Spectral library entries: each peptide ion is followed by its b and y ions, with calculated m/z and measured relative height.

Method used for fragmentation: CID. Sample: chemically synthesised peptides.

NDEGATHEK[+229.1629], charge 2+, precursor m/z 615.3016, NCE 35
230.08 190 b2
359.12 250 b3
363.15 40 b7 2+
372.22 50 y4 2+
376.28 569 y1
407.73 110 y5 2+
416.14 30 b4
436.25 659 y6 2+
487.18 160 b5
500.77 999 y7 2+
505.32 579 y2
558.28 290 y8 2+
588.23 380 b6
642.38 709 y3
725.28 210 b7
743.42 509 y4
854.33 220 b8
871.48 619 y6
1000.53 60 y7

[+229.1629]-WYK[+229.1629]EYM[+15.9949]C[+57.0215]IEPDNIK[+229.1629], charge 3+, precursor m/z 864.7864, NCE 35
376.28 166 y1
489.36 42 y2
533.31 125 b4 2+
603.40 333 y3
614.84 125 b5 2+
688.36 83 b6 2+
718.43 42 y4
768.38 166 b7 2+
815.48 999 y5
824.92 333 b8 2+
889.44 708 b9 2+
944.53 208 y6
995.48 250 b11 2+
1052.50 83 b12 2+
1057.61 83 y7
1089.05 42 y13 2+
1217.64 166 y8

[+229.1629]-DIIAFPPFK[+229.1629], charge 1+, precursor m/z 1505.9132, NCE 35
458.28 20 b2
523.34 20 y2
571.37 50 b3
620.40 70 y3
642.40 120 b4
717.45 999 y4
789.47 240 b5
864.52 170 y5
886.52 30 b6
935.56 100 y6
1048.64 40 y7
1130.64 40 b8
1161.72 140 y8